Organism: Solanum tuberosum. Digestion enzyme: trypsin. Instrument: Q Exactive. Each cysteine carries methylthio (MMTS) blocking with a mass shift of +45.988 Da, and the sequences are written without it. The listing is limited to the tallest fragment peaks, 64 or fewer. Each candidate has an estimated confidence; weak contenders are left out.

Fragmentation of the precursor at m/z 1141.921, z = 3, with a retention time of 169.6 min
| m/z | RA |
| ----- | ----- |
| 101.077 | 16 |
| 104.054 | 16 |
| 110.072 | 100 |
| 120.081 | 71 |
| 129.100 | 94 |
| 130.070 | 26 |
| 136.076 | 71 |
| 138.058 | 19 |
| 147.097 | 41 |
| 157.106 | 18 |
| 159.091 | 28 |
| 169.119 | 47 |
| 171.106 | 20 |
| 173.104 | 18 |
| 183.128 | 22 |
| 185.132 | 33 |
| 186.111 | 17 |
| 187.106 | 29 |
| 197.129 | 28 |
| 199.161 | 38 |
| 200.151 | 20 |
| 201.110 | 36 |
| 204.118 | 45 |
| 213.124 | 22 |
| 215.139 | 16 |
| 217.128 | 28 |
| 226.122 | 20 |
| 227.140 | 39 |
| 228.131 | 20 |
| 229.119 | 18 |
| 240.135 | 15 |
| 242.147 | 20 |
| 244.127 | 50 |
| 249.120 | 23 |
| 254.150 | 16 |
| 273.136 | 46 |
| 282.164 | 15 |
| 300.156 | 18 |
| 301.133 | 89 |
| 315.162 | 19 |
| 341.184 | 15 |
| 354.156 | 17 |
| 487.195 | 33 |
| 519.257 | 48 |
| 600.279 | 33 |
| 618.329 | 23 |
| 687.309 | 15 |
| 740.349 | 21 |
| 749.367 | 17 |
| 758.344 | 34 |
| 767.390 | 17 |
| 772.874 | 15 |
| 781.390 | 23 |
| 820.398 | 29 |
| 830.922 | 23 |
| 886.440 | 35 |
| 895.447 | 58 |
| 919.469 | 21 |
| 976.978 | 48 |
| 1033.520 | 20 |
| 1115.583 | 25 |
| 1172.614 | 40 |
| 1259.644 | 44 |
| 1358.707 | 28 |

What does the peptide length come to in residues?
The peptide has 31 residues.

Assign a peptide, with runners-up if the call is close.
HYADLSAKPFFNGLVEYIVSGPVVAMVWEGK, 99%

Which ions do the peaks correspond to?
519.257 [y_4] | 618.329 [y_5 +V] | 749.367 [y_6 +M] | 820.398 [y_7 +A] | 919.469 [y_8 +V] | 1115.583 [y_10 +PV] | 1172.614 [y_11 +G] | 1259.644 [y_12 +S] | 1358.707 [y_13 +V] | 301.133 [b_2 +HY] | 487.195 [b_4 +AD] | 600.279 [b_5 +L] | 687.309 [b_6 +S] | 758.344 [b_7 +A] | 886.440 [b_8 +K] | 781.390 [b_14²⁺] | 830.922 [b_15²⁺ +V] | 895.447 [b_16²⁺ +E] | 976.978 [b_17²⁺ +Y] | 1033.520 [b_18²⁺ +I] | 187.106 [y_2-NH3] | 315.162 [y_3-H2O] | 354.156 [b_3-H2O] | 772.874 [b_14-NH3²⁺] | 273.136 [a_2] | 197.129 [internal-PV] | 229.119 [internal-DL] | 244.127 [internal-VSG] | 254.150 [internal-GPV] | 300.156 [internal-ADL] | 341.184 [internal-VSGP] | 104.054 [Imm-M] | 110.072 [Imm-H] | 120.081 [Imm-F] | 136.076 [Imm-Y] | 159.091 [Imm-W]

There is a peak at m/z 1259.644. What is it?
The peak at m/z 1259.644 comes from y_12, that is, the last 12 residues (SGPVVAMVWEGK), charge 1+.